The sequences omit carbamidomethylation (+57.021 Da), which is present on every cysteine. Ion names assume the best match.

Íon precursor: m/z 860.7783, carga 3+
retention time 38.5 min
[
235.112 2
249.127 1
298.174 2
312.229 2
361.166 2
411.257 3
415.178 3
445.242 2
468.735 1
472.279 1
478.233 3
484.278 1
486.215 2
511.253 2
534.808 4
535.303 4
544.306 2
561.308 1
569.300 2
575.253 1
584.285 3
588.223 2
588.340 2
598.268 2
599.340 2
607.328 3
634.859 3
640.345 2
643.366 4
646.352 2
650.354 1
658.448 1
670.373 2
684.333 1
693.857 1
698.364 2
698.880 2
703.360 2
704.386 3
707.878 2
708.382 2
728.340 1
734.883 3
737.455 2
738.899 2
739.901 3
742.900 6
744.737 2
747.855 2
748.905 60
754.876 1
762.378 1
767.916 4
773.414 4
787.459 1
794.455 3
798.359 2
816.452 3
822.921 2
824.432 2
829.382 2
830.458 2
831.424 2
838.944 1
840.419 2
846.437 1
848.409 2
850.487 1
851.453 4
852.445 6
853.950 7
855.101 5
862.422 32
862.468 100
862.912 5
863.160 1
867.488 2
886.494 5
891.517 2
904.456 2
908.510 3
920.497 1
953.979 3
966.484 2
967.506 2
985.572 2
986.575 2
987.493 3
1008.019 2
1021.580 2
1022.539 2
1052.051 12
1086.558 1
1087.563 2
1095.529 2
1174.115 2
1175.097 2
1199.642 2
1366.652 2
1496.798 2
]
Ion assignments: 235.112 (b2) | 478.233 (b4) | 484.278 (b9-H2O^2+) | 534.808 (b10-H2O^2+) | 535.303 (b10-NH3^2+) | 599.340 (b11-NH3^2+) | 634.859 (b12-NH3^2+) | 643.366 (b12^2+) | 698.880 (b13-H2O^2+) | 707.878 (b13^2+) | 708.382 (b13^2+ iso1) | 734.883 (b14-NH3^2+) | 747.855 (y14^2+) | 773.414 (b7) | 855.101 (precursor-NH3^3+) | 886.494 (b8) | 904.456 (y17^2+) | 953.979 (y18^2+) | 966.484 (y9) | 985.572 (b9) | 986.575 (b9 iso1) | 1052.051 (y20^2+) | 1095.529 (y10) | 1366.652 (y13)
What it could be:
* SFDKPVVIVTQAEAEAAEKGFSEK [0.99]
Modifications: none
Formula: C115H182N28O39
Precursor mass error: +0.5 ppm
Explained intensity: 18%
Bonds covered: 12 of 23
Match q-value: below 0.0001
Measured neutral mass: 2579.313 Da
Order not fixed by the main ion series: S1-F2, D3-K4, P5-V6, A16-K24

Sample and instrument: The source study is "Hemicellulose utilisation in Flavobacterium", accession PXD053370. This one is from Flavobacterium sp. F52. The sample: strain: DSM2064 (UW101); material: whole cells; medium: minimal A medium with glucose. Cleaved with trypsin. The mass spectrometer was Orbitrap Fusion.